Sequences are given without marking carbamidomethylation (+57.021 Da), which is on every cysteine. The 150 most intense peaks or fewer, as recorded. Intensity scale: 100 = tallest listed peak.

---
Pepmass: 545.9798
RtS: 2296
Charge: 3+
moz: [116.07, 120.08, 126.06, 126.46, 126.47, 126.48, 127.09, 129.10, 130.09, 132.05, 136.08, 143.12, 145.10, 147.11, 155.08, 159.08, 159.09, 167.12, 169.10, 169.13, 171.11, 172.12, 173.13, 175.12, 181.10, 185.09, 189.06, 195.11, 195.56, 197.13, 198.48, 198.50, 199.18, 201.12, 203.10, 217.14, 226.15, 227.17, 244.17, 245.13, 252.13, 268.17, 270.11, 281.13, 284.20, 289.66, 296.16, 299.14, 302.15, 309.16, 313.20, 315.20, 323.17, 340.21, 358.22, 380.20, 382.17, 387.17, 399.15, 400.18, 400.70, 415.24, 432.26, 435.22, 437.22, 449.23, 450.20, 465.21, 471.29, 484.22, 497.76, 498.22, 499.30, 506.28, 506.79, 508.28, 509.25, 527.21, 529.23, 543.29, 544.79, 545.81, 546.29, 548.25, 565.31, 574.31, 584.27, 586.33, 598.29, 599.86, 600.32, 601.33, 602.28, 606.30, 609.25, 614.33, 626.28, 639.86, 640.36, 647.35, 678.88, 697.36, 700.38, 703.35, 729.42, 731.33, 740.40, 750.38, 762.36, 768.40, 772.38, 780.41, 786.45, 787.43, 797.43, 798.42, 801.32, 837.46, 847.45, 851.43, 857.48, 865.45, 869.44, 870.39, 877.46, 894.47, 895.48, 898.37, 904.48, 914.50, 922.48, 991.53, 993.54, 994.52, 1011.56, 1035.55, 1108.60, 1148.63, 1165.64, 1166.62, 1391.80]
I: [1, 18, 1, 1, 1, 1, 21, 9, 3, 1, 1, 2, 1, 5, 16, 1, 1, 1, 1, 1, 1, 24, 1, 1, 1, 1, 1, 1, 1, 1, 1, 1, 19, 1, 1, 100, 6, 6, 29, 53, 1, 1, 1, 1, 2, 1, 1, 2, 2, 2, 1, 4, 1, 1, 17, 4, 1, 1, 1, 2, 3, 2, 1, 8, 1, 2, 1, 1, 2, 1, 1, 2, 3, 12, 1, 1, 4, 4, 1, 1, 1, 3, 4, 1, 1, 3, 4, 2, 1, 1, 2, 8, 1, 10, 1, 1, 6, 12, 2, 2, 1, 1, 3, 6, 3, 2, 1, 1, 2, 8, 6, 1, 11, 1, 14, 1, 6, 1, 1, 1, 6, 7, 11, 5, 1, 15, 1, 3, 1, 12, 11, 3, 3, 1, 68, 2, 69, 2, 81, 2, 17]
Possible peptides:
#1 MILIGPPGAGKGTQAPK [0.99]
Theoretical neutral mass: 1634.9178 Da
Share of listed intensity explained: 70%
Bond coverage: 13 of 16
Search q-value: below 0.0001
Protein match: Adenylate kinase (ADK1, A0A8S9A1C4)
Species: Sordaria macrospora
Observed mass: 1634.918 Da
Matched peaks: 217.14 = a2, 1165.64 = y13, 1108.60 = y12, 1011.56 = y11, 245.13 = b2, 244.17 = y2, 127.09 = GP-CO internal, 199.18 = IL-CO internal, 358.22 = b3, 1391.80 = y15, 155.08 = GP internal, 506.28 = y11++, 639.86 = y14++, 914.50 = y10, 786.45 = y8, 129.10 = y1-H2O, 601.33 = y6, 227.17 = IL internal, 226.15 = y2-H2O, 857.48 = y9, 147.11 = y1, 380.20 = PPGAG internal, 315.20 = y3, 729.42 = y7, 130.09 = y1-NH3, 993.54 = y11-H2O, 574.31 = y13-H2O++, 143.12 = IG-CO internal, 284.20 = LIG internal, 640.36 = y14++ isotope, 309.16 = GPPG internal, 252.13 = GPP internal, 268.17 = IGP internal, 994.52 = y11-NH3, 195.11 = PP internal, 506.79 = y11++ isotope, 167.12 = PP-CO internal, 323.17 = PPGA internal, 340.21 = b3-H2O, 169.10 = AP internal, 171.11 = IG internal

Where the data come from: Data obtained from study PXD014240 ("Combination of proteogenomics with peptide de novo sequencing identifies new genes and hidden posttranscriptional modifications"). Sampled organism(s): Sordaria macrospora. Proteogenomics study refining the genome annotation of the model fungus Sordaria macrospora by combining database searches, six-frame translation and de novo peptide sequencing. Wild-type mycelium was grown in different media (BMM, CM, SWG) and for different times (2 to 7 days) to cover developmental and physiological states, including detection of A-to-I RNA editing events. The sample: strain: R19027 (wild type); genotype: wild type; genome: PRJNA391581; material: mycelium; time: 7 days; medium: BMM liquid medium; method: trypsin digestion, pH 8. Proteins were digested with trypsin.